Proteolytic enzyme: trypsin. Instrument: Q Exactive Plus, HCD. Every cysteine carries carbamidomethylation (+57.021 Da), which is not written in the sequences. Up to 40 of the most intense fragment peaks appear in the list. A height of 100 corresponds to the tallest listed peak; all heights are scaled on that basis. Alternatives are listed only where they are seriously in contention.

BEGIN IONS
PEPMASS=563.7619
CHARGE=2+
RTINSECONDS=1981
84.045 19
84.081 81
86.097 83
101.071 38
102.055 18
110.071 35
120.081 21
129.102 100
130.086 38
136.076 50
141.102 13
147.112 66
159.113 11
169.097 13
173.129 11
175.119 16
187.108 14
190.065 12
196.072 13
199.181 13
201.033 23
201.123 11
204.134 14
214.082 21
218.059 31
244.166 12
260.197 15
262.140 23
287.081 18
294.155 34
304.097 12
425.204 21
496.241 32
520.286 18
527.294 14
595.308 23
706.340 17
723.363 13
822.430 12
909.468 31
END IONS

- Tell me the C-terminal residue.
  K (lysine).

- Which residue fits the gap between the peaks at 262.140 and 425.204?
  The interval measures 163.064 and matches tyrosine (Y), residue mass 163.063.

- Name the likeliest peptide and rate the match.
    GCSVQVAYDK, probability 99%

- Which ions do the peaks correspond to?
  129.102,y1-H2O
84.081,imm K-NH3
147.112,y1
136.076,imm Y
130.086,y1-NH3
101.071,imm Q
496.241,y4
218.059,b2
909.468,y8
262.140,y2
595.308,y5
425.204,y3
84.045,imm Q-NH3
287.081,b3-H2O
706.340,y6-NH3
723.363,y6
190.065,a2
822.430,y7